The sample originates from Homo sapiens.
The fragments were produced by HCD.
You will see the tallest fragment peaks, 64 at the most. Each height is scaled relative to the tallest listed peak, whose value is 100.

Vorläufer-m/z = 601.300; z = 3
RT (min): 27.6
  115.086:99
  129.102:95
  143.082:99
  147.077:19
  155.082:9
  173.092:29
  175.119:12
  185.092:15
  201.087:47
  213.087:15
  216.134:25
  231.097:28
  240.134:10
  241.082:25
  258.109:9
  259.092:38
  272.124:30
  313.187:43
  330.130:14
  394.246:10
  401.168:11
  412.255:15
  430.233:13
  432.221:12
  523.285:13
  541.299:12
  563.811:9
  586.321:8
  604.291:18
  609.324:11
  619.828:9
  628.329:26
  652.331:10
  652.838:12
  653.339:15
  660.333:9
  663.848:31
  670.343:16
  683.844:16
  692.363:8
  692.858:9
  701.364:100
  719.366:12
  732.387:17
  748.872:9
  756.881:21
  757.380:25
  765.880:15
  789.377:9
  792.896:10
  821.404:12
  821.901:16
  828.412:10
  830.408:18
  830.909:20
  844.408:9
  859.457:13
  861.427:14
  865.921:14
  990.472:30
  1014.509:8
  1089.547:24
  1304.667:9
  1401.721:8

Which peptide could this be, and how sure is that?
{"AAEEPSKVEEKKAEEAG": "high, 99%"}

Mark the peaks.
* 115.086 = a2+
* 143.082 = b2+
* 147.077 = y2+
* 173.092 = AE-CO internal
* 185.092 = PS internal
* 201.087 = AE internal
* 216.134 = SK internal
* 231.097 = EE-CO internal
* 241.082 = EE-H2O internal
* 258.109 = y3-H2O+
* 259.092 = EE internal
* 272.124 = b3+
* 313.187 = PSK internal
* 330.130 = AEE internal
* 401.168 = b4+
* 412.255 = PSKV internal
* 541.299 = PSKVE internal
* 604.291 = y6+
* 609.324 = y11++
* 652.838 = y12++
* 653.339 = y12++ iso1
* 663.848 = b12++
* 670.343 = PSKVEE internal
* 692.363 = y13-H2O++
* 692.858 = y13-NH3++
* 701.364 = y13++
* 732.387 = y7+
* 756.881 = y14-H2O++
* 757.380 = y14-NH3++
* 765.880 = y14++
* 821.404 = y15-H2O++
* 821.901 = y15-NH3++
* 828.412 = b15++
* 830.408 = y15++
* 830.909 = y15++ iso1
* 844.408 = y8-NH3+
* 861.427 = y8+
* 865.921 = y16++
* 990.472 = y9+
* 1089.547 = y10+
* 1304.667 = y12+
* 1401.721 = y13+

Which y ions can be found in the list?
y2, y6, y7, y8, y9, y10, y11, y12, y13, y14, y15 and y16.

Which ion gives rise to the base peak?
Peak m/z 701.364 -> y13++: the last 13 residues (PSKVEEKKAEEAG), charge 2+.